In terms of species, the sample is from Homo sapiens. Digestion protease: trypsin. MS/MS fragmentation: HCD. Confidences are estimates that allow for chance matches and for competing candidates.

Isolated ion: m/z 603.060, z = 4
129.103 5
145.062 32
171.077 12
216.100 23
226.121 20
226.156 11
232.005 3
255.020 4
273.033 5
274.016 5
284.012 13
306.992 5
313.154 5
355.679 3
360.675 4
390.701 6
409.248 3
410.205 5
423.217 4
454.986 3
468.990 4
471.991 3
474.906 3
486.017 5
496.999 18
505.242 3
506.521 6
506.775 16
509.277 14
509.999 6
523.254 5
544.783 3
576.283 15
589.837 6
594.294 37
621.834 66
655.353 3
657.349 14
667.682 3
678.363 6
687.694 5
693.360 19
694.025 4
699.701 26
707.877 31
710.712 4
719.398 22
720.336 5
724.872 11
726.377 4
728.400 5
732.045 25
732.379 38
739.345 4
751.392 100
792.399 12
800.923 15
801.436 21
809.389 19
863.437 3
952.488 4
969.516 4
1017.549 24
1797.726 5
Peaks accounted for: y1-H2O = 129.103, b2 = 145.062, b3 = 216.100, int(PQ) = 226.121, int(PK) = 226.156, b4 = 313.154, b5 = 410.205, y4 = 509.277, int(PPPSGS) = 523.254, b7-H2O = 576.283, y11-CH4SO++ = 589.837, b7 = 594.294, y11++ = 621.834, y12++ = 657.349, y21+++ = 699.701, y13++ = 707.877, y14-CH4SO++ = 719.398, b9-H2O = 720.336, y7-CH4SO = 728.400, y22+++ = 732.045, y22+++ M+1 = 732.379, y14++ = 751.392, y7 = 792.399, y15++ = 800.923, b10 = 809.389, y9 = 1017.549
Call: SGAPPPSGSAVSTAPQPKPADKM[+15.9949]SK, 0.99
PTMs: oxidation on M23 | Molecular formula: C102H169N29O36S | Calculated mass: 2408.2006 Da | Explained intensity: 71% | Cleavages seen: 13 of 24 | Protein: SRSF protein kinase 1 (SRPK1, Q96SB4) | Location: 241-265 | Taxon: Homo sapiens | Measured neutral mass: 2408.211 Da | Stretches of unproven order: S1-G2, P6-S7, G8-A10, P15-Q16, P17-K18, P19-D21, K22-K25